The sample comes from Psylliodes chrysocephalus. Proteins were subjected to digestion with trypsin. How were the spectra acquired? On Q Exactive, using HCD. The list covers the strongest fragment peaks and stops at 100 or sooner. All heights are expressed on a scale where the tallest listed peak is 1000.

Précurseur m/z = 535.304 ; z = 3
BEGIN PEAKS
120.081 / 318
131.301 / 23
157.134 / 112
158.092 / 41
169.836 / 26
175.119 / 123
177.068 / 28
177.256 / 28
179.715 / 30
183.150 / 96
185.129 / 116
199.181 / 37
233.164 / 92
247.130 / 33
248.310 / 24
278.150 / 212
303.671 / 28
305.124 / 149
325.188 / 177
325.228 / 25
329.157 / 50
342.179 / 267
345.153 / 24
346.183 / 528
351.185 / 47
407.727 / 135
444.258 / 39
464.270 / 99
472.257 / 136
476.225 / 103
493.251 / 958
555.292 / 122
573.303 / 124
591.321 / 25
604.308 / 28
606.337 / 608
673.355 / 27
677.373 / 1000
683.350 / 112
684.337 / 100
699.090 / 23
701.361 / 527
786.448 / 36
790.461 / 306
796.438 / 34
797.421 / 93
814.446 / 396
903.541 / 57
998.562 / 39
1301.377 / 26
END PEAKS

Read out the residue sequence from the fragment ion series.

The 3+ precursor at m/z 535.304 corresponds to a neutral mass of 1602.890 Da.

y series, reading in from the C-terminus, initial value water plus a proton (19.018):
y1 175.119: +156.101 = R
y3 346.183: +171.064 = tentatively G + N, order unknown
y4 493.251: +147.068 = F
y5 606.337: +113.086 = L/I
y6 677.373: +71.036 = A
y7 790.461: +113.088 = L/I
y8 903.541: +113.080 = L/I
MH+ - last y ion: 700.36 = residues left unassigned

b fragments, read from the N-terminus, starting with one proton (1.007):
b 325.188: +324.181 = residues left unassigned
b 472.257: +147.069 = F
b 573.303: +101.046 = T
b 701.361: +128.058 = Q
b 814.446: +113.085 = L/I
b 998.562: +184.116 = tentatively A + L/I, order unknown

That gives {324.181}FTQLLALF{171.064}R; these steps do not settle the rest. L is written for L/I.

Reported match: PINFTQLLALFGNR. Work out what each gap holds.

324.181 = PIN (calculated 324.180)
171.064 = GN (calculated 171.064)
Total: 1602.888 Da calculated, 1602.890 Da from the precursor.

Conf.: 0.99
Labelled peaks: {"120.081": "immonium F", "157.134": "int LA-CO", "158.092": "y1-NH3", "175.119": "y1", "183.150": "a2", "185.129": "int LA", "247.130": "y4++", "303.671": "y5++", "325.188": "b3", "329.157": "y3-NH3", "346.183": "y3", "444.258": "a4", "472.257": "b4", "476.225": "y4-NH3", "493.251": "y4", "555.292": "b5-H2O", "573.303": "b5", "606.337": "y5", "677.373": "y6", "683.350": "b6-H2O", "684.337": "b6-NH3", "701.361": "b6", "786.448": "a7", "790.461": "y7", "796.438": "b7-H2O", "797.421": "b7-NH3", "814.446": "b7", "903.541": "y8", "998.562": "b9"}